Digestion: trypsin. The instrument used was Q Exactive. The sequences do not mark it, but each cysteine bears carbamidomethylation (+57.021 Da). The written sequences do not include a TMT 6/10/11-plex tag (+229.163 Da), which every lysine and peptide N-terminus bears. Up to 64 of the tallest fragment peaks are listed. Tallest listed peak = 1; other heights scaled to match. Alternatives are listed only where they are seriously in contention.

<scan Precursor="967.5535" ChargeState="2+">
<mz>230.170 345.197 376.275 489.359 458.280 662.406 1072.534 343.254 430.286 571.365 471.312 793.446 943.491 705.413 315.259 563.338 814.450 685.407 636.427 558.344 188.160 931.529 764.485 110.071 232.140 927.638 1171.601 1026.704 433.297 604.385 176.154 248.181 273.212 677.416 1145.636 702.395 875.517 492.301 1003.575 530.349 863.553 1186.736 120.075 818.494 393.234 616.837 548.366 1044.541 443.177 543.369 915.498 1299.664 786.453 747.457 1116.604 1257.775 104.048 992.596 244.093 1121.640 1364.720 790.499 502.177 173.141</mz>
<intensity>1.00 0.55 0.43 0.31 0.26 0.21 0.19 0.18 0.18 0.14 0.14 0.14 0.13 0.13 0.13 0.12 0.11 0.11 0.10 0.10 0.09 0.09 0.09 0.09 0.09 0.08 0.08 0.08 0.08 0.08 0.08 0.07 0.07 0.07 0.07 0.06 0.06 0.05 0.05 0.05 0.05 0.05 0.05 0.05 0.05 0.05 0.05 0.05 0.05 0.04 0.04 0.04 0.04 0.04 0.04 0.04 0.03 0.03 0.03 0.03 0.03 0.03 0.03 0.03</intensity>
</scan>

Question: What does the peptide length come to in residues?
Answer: It has 14 residues.

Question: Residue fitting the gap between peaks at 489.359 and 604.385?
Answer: The peaks are 115.026 apart, matching aspartate (D) with residue mass 115.027.

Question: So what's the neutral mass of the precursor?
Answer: Taking the proton mass 1.00728 off the m/z and then multiplying by 2 gives 1933.092 Da.

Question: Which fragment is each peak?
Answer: 376.275 [y1 +K], 489.359 [y2 +L], 604.385 [y3 +D], 931.529 [y6 +PTE], 1116.604 [y9 +GGA], 343.254 [b1 +I], 471.312 [b2 +Q], 558.344 [b3 +S], 705.413 [b4 +F], 818.494 [b5 +L], 875.517 [b6 +G], 1003.575 [b8 +GA], 315.259 [a1], 530.349 [a3], 677.416 [a4], 790.499 [a5], 443.177 [internal PTED], 230.170 [whole tag]

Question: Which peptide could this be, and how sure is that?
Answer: IQSFLGGAPTEDLK - very strong

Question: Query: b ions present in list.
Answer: b1, b2, b3, b4, b5, b6 and b8.

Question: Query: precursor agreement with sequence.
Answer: Referenced to the computed m/z of 967.5536, the error is -0.1 ppm.

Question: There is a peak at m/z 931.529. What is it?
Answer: At m/z 931.529 the ion is y6, which denotes the last 6 residues (PTEDLK), charge 1+.

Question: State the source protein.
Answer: Mesothelin (MSLN, Q13421), residues 504 to 517.